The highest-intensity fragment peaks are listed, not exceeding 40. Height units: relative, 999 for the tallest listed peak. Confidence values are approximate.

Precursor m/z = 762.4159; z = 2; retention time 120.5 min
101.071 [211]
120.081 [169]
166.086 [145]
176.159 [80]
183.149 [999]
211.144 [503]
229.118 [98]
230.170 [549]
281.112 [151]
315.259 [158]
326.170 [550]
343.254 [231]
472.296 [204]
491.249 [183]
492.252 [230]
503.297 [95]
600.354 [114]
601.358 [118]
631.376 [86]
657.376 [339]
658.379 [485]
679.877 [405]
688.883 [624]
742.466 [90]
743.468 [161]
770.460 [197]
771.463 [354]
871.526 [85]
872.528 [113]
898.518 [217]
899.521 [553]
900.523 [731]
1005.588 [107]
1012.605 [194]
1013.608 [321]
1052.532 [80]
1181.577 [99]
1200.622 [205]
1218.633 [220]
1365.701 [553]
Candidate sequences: unknown
Measured neutral mass: 1522.817 Da

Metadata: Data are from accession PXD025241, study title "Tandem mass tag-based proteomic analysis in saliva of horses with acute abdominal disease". The material is from Equus caballus. The sample: material: saliva; mixed conditions: acute abdominal disease and healthy horses with pooled internal standard. The digestion used trypsin. The peptides were measured on Q Exactive Plus.